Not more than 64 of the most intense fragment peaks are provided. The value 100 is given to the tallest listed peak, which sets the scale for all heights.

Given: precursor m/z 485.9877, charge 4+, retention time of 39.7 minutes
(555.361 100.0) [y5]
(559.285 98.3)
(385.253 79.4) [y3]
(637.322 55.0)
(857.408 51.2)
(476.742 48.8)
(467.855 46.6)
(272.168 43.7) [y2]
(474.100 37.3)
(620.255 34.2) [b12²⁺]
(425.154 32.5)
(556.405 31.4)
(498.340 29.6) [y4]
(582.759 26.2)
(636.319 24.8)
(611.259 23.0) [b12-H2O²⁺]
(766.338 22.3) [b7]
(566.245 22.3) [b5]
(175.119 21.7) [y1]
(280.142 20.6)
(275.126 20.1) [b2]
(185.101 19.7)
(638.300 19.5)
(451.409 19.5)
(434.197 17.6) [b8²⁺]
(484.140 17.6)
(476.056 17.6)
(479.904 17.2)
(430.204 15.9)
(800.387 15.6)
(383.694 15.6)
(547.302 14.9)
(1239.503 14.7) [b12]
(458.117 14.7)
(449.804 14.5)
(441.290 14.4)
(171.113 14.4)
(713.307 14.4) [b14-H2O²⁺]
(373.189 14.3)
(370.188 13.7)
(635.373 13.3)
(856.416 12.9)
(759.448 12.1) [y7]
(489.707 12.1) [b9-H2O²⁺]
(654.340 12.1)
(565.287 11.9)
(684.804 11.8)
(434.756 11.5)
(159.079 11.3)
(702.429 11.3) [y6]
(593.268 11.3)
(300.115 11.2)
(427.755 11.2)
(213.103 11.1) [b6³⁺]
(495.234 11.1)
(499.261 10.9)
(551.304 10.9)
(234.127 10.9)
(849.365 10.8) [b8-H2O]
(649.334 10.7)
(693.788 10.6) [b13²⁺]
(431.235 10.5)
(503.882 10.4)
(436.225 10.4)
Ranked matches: {"HHGYAAETEEGGFGILPR": "99%"}
Modifications: none
Molecular formula: C86H125N25O27
Matched intensity: 35%
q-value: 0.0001
Taxon: Toxoplasma gondii
Measured neutral mass: 1939.922 Da
Stretches of unproven order: G3-A5, E9-G11

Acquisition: The sample analysed here came from Toxoplasma gondii ME49. The proteins underwent trypsin digestion.